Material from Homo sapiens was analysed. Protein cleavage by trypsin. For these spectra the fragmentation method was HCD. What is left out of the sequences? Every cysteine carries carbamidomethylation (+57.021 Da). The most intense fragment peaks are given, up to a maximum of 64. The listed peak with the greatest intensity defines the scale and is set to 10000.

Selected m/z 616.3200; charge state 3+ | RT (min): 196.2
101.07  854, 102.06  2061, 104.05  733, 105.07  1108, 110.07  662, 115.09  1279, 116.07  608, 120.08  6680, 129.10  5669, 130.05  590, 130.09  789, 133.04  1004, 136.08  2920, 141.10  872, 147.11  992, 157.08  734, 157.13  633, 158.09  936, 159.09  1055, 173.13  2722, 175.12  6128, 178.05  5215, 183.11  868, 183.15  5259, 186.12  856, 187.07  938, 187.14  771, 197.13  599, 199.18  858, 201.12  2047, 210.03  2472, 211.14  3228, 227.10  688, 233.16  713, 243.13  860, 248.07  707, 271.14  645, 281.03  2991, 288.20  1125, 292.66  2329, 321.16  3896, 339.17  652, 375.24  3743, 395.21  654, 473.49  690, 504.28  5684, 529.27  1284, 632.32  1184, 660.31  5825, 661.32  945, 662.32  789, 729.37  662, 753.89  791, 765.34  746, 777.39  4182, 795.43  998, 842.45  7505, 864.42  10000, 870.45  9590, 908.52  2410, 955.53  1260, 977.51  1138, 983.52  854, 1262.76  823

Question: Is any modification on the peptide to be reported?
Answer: No.

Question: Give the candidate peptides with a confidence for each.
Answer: SGLRDMPLLSCLESLR 99%

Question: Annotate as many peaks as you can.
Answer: y7 (864.42); b8 (870.45); a8 (842.45); y1 (175.12); b6 (660.31); y4 (504.28); y6 (777.39); y3 (375.24); E immonium (102.06); b5 (529.27); a6 (632.32); y8 (977.51); y2 (288.20); C(cam) immonium (133.04); y1-17 (158.09); M immonium (104.05)

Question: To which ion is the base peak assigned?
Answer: At m/z 864.42 the ion is y7, which denotes the last 7 residues (SCLESLR), charge 1+.

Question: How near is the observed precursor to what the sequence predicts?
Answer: Expected m/z 616.3220; deviation -3.2 ppm.

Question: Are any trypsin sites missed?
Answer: Missed sites: 1, after R4.